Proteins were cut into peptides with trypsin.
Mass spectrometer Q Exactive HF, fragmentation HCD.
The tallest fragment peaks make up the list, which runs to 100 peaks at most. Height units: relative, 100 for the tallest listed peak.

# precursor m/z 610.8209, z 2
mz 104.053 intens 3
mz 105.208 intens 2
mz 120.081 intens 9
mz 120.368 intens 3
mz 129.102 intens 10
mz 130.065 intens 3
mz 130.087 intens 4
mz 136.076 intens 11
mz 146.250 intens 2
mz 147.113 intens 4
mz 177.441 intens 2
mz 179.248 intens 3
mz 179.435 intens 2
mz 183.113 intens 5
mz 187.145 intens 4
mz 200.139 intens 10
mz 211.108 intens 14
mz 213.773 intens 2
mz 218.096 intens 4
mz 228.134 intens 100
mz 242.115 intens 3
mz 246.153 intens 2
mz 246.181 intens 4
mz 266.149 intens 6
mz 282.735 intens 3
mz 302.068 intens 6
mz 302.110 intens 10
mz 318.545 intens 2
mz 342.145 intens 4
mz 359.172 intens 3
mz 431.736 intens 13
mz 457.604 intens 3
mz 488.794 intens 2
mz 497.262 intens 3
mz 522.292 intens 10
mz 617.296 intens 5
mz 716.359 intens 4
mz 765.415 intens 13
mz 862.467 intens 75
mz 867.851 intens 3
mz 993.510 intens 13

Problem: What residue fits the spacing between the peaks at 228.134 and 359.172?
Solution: Measured gap 131.038 versus residue mass 131.040: a match to methionine (M).

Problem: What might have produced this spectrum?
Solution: INMPGSVFEVK (0.99)

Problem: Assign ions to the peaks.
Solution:
y1 147.113
y2 246.181
y4 522.292
y7 765.415
y8 862.467
y8^2 431.736
y9 993.510
y9^2 497.262
b2 228.134
b3 359.172
y1-H2O 129.102
y1-NH3 130.087
b2-NH3 211.108
b3-NH3 342.145
a2 200.139
internal-PGS 242.115
internal-PGSVFE 617.296
M immonium 104.053
F immonium 120.081

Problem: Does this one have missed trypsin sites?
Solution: Zero missed sites.